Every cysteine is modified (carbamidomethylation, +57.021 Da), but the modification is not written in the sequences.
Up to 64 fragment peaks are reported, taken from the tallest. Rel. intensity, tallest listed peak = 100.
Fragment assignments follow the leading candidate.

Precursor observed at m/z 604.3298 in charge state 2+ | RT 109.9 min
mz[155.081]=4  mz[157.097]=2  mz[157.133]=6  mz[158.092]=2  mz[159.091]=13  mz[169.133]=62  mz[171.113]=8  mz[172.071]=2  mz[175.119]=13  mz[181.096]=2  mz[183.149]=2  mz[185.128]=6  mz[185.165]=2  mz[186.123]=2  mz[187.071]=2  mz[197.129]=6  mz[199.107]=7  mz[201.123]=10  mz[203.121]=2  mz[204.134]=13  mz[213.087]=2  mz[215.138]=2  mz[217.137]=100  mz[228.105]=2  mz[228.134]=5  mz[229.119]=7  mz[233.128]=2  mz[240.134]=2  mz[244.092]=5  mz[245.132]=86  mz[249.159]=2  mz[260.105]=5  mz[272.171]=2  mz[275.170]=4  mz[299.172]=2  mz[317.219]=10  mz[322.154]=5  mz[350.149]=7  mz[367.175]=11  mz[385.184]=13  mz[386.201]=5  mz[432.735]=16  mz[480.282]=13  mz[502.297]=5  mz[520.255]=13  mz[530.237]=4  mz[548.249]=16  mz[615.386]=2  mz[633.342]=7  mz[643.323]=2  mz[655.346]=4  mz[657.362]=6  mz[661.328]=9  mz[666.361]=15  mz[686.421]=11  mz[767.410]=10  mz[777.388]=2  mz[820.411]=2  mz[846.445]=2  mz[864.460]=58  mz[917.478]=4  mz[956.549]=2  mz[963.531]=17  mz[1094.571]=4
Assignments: 159.091 Imm-W, 169.133 int VP-CO, 171.113 int LG, 181.096 int PT-H2O, 186.123 y2-H2O, 197.129 int VP, 199.107 int PT, 204.134 y2, 217.137 a2, 245.132 b2, 317.219 y3, 322.154 int WY-CO, 350.149 int WY, 432.735 y7(2+), 480.282 y4, 520.255 int WYLG, 548.249 int PTWY, 666.361 y5, 767.410 y6, 846.445 y7-H2O, 864.460 y7, 963.531 y8, 1094.571 y9
Putative peptide: IMVPTWYLGK
Confidence: 0.99
Other possibilities: none
PTMs: none
Molecular formula: C59H90N12O13S
Calculated mass: 1206.6471 Da
Protein: Oligopeptide/dipeptide uptake family ABC transporter, periplasmic substrate-binding protein (yejA, Q5LMM6)
Protein positions: 594-603
Species: Ruegeria pomeroyi

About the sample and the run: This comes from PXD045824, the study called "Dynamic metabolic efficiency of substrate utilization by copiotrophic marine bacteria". The study covers Alteromonas macleodii and Ruegeria pomeroyi DSS-3. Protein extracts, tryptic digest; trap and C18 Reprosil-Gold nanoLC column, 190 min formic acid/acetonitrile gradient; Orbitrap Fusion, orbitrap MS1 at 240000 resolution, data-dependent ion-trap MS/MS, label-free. Sample conditions: strain: DSS-3; material: cells; medium: acetate. The protease here was trypsin. The instrument in this experiment was Orbitrap Fusion.